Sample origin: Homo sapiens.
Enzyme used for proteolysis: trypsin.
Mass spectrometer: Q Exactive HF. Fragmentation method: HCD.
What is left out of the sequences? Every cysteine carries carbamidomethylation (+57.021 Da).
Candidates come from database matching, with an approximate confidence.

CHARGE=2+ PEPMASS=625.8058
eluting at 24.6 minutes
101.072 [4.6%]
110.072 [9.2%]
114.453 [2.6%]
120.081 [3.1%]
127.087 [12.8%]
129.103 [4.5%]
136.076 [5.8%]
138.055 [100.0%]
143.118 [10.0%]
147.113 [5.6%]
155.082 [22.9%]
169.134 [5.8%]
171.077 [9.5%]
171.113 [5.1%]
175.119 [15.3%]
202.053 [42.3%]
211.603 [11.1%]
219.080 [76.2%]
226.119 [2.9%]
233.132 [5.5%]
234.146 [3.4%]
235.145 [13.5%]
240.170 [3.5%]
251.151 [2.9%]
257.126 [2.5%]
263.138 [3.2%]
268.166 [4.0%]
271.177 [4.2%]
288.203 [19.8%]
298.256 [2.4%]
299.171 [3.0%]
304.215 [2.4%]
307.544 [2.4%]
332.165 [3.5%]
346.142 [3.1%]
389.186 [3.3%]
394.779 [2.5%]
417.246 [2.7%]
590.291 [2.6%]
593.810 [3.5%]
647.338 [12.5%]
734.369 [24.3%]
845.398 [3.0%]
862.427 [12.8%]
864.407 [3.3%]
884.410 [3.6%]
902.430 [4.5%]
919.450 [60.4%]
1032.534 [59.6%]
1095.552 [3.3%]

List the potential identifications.
AM(ox)LGQSTEELR (almost certain)

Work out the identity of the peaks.
219.080 (b2), 919.450 (y8), 1032.534 (y9), 734.369 (y6), 155.082 (b2-CH4SO), 288.203 (y2), 175.119 (y1), 862.427 (y7), 647.338 (y5), 143.118 (internal-LG-CO), 171.113 (internal-LG), 101.072 (immonium Q), 902.430 (y8-NH3), 271.177 (y2-NH3), 268.166 (b3-CH4SO), 593.810 (p-CH4SO 2+), 332.165 (b3), 389.186 (b4), 299.171 (internal-LGQ), 845.398 (y7-NH3), 417.246 (y3), 590.291 (y10 2+)

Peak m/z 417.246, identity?
The m/z 417.246 peak is y3, meaning the last 3 residues (ELR), charge 1+.

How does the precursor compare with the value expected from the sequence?
Theoretical m/z 625.8059; mass error -0.2 ppm.

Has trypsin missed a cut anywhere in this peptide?
Zero.